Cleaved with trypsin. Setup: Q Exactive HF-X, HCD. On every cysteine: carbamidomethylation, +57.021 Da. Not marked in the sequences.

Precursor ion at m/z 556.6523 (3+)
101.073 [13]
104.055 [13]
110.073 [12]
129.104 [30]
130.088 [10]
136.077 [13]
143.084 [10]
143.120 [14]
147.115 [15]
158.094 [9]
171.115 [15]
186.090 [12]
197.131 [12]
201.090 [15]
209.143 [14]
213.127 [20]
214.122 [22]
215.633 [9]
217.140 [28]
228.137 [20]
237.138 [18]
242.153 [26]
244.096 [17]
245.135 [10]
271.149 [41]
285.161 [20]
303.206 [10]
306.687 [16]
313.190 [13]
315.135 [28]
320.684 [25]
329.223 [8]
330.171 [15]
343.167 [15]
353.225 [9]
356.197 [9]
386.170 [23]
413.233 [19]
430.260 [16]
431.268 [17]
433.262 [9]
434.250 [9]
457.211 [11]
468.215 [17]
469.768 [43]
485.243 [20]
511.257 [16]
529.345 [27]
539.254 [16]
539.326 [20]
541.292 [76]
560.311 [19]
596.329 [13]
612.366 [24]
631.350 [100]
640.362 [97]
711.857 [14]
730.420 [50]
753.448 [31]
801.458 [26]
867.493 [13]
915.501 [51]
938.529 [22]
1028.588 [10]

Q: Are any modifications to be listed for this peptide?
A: No, nothing to report.

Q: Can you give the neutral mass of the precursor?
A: M = (m/z − 1.00728) × 3 = 1666.935 Da.

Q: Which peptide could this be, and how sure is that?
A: RQQQVLNAVAEQGVK - near certain

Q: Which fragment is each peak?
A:
y1 147.115
y3 303.206
y4 431.268
y5 560.311
y6 631.350
y7 730.420
y8 801.458
y9 915.501
y10 1028.588
b3 413.233
b4 541.292
b4++ 271.149
b5 640.362
b5++ 320.684
b6 753.448
b7 867.493
b7++ 434.250
b8 938.529
b8++ 469.768
y1-H2O 129.104
y1-NH3 130.088
a5 612.366
internal AV-CO 143.120
internal NA-CO 158.094
internal AV 171.115
internal NA 186.090
internal AE 201.090
internal QV 228.137
internal AVA 242.153
internal NAV 285.161
internal EQG 315.135
internal QQV 356.197
internal AEQG 386.170
immonium Q 101.073

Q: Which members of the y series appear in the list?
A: y1, y3, y4, y5, y6, y7, y8, y9 and y10.

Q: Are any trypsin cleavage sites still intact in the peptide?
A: 1 left uncut: after R1.